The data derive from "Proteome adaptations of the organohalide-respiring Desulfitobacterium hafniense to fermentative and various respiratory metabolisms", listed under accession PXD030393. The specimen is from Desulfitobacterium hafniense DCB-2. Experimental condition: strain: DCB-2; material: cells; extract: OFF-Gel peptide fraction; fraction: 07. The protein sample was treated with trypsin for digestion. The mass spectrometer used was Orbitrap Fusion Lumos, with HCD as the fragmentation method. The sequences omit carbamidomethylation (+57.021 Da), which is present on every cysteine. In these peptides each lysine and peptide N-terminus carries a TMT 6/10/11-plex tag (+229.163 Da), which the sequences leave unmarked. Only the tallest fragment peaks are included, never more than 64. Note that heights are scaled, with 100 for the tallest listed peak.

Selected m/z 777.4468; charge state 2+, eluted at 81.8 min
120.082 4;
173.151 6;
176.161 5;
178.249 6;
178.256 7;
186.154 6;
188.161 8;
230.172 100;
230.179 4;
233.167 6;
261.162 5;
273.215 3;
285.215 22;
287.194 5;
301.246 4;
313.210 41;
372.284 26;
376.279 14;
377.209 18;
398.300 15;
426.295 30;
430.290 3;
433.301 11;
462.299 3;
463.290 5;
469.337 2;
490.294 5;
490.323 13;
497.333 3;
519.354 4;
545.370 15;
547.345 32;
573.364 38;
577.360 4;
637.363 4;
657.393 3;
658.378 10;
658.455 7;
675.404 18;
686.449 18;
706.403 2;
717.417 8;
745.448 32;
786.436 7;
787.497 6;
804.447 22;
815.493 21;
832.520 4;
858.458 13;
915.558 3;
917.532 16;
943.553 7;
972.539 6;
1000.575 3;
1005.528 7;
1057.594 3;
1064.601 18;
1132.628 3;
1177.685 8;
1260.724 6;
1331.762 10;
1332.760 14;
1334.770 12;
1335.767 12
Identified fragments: 376.279 -> y1 | 433.301 -> y2 | 490.323 -> y3 | 547.345 -> y4 | 675.404 -> y5 | 804.447 -> y6 | 917.532 -> y7 | 1064.601 -> y8 | 1177.685 -> y9 | 377.209 -> b1 | 490.294 -> b2 | 637.363 -> b3 | 658.378 -> y5-NH3 | 786.436 -> y6-H2O | 426.295 -> b2-CH4SO | 573.364 -> b3-CH4SO | 686.449 -> b4-CH4SO | 815.493 -> b5-CH4SO | 943.553 -> b6-CH4SO | 1000.575 -> b7-CH4SO | 1057.594 -> b8-CH4SO | 462.299 -> a2 | 745.448 -> precursor-CH4SO 2+ | 120.082 -> Imm-F | 230.172 -> tag ion
Candidate peptides:
#1 M(+15.99)IFLEQGGGK 0.99
Modified residues: oxidation on M1
Elemental formula: C64[13C]8H118N14[15N]2O19S
Mass error: +6.5 ppm
Cleavages seen: 9 of 9
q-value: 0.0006
From protein: TRAP dicarboxylate transporter-DctP subunit (Dhaf_1241, B8G183)
Residues: 134-143